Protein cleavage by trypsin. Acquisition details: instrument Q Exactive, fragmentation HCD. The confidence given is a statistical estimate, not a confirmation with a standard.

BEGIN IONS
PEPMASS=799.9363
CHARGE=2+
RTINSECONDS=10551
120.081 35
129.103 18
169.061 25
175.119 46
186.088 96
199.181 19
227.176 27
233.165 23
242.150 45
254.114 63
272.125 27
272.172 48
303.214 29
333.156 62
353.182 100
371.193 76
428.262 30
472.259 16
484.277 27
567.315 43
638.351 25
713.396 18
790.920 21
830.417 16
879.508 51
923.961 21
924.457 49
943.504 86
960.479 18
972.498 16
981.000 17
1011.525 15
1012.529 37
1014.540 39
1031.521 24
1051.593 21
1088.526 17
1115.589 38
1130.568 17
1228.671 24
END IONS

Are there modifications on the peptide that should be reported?
Affirmative: acetylation on the N-terminus and oxidation on M9.

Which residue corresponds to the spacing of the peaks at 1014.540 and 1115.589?
They sit 101.049 apart, and that matches threonine (T) (residue mass 101.048).

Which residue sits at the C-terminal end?
R = arginine.

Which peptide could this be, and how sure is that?
[Acetyl]-AASVLTAPM[Oxidation]ASIGVPR
Conf.: confident, 99%

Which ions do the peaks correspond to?
y1 (175.119), y2 (272.172), y4 (428.262), y9 (943.504), y9^2 (472.259), y10 (1014.540), y11 (1115.589), y12 (1228.671), b3 (272.125), b4 (371.193), b5 (484.277), y9-CH4SO (879.508), y11-CH4SO (1051.593), b3-H2O (254.114), b4-H2O (353.182), b6-H2O (567.315), b7-H2O (638.351), precursor-H2O^2 (790.920)

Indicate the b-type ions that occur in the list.
b3, b4 and b5.

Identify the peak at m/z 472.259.
At m/z 472.259: y9^2, corresponding to the last 9 residues (PMASIGVPR), charge 2+.